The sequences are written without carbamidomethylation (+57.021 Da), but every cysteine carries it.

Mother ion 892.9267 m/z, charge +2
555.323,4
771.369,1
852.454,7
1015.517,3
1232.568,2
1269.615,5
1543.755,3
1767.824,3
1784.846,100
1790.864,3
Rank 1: DTIADPHNLK[Lactyl]ICCR
Certainty: 35%
Precursor neutral mass: 1783.839 Da
Labelled peaks:
555.323,4 [?]
771.369,1 [?]
852.454,7 [?]
1015.517,3 [?]
1232.568,2 [?]
1269.615,5 [y9]
1543.755,3 [?]
1767.824,3 [?]
1784.846,100 [p]
1790.864,3 [?]

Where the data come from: Biological source: Mus musculus. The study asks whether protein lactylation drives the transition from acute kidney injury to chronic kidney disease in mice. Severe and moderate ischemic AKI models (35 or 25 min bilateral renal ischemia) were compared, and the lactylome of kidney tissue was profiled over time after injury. Recorded for this sample: material: kidney. Protease: trypsin. The experiment used timsTOF Pro as its mass spectrometer. These are deconvoluted peaks, so an ion of higher charge, the precursor included, can appear at its 1+ m/z.